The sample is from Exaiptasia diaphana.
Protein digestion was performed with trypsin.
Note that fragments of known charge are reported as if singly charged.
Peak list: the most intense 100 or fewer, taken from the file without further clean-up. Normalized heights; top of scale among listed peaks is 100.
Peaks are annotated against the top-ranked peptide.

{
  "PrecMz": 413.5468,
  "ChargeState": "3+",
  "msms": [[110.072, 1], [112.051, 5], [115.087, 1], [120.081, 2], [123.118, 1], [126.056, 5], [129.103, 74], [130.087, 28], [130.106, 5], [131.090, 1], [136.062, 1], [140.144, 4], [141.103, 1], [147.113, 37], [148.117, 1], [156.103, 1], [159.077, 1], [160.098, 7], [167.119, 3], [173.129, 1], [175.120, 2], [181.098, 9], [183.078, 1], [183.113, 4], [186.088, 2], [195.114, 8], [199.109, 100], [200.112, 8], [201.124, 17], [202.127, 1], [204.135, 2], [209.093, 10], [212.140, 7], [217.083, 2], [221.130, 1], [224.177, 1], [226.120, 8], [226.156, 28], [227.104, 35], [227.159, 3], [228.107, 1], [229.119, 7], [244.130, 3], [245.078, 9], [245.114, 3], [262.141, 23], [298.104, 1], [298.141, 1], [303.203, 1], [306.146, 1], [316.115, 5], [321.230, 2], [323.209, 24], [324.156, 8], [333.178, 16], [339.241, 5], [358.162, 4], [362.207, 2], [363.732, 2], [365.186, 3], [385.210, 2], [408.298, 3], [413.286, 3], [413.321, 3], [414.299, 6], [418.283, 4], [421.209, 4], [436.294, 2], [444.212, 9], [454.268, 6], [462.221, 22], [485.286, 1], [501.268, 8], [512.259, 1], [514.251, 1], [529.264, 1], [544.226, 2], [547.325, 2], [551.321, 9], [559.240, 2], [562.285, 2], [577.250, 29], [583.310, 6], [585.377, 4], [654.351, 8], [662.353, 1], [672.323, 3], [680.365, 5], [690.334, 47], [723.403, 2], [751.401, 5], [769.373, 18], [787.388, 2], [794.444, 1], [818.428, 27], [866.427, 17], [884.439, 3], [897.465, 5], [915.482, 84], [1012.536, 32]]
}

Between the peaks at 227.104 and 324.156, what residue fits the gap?
The two peaks differ by 97.052; this matches proline (P), residue mass 97.053.

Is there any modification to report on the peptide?
No, there is none to report.

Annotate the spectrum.
| m/z | ion |
|---|---|
| 147.113 | y1 +K |
| 262.141 | y2 +D |
| 333.178 | y3 +A |
| 462.221 | y4 +E |
| 577.250 | y5 +D |
| 690.334 | y6 +L |
| 818.428 | y7 +K |
| 915.482 | y8 +P |
| 1012.536 | y9 +P |
| 227.104 | b2 +PE |
| 324.156 | b3 +P |
| 421.209 | b4 +P |
| 129.103 | y1-H2O |
| 130.087 | y1-NH3 |
| 244.130 | y2-H2O |
| 245.114 | y2-NH3 |
| 444.212 | y4-H2O |
| 559.240 | y5-H2O |
| 672.323 | y6-H2O |
| 897.465 | y8-H2O |
| 562.285 | y10-H2O²⁺ |
| 209.093 | b2-H2O |
| 306.146 | b3-H2O |
| 199.109 | a2 |
| 167.119 | int. PP-CO |
| 195.114 | int. PP |
| 201.124 | int. LD-CO |
| 217.083 | int. DE-CO |
| 226.156 | int. PK |
| 229.119 | int. LD |
| 245.078 | int. DE |
| 298.104 | int. DEA-H2O |
| 316.115 | int. DEA |
| 323.209 | int. PPK |
| 339.241 | int. PKL |
| 358.162 | int. LDE |
| 436.294 | int. PPKL |
| 454.268 | int. PKLD |
| 551.321 | int. PPKLD |
| 583.310 | int. PKLDE |
| 654.351 | int. PKLDEA |
| 680.365 | int. PPKLDE |
| 130.106 | y1-H2O+i |
| 131.090 | y1-NH3+i |
| 148.117 | y1+i |
| 200.112 | a2+i |
| 202.127 | int. LD-CO+i |
| 227.159 | int. PK+i |
| 228.107 | b2+i |

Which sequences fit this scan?
PEPPKLDEADK
How sure: secure, 99%
Runners-up: none found

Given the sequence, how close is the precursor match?
The calculated m/z comes out at 413.5470, for an error of -0.4 ppm.

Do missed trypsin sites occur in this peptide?
1 altogether: after K5.

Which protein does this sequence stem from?
Tight junction protein ZO-1-like (A0A913X555), residues 559 to 569.

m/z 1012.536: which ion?
That peak, m/z 1012.536, is y9: the last 9 residues (PPKLDEADK), charge 1+.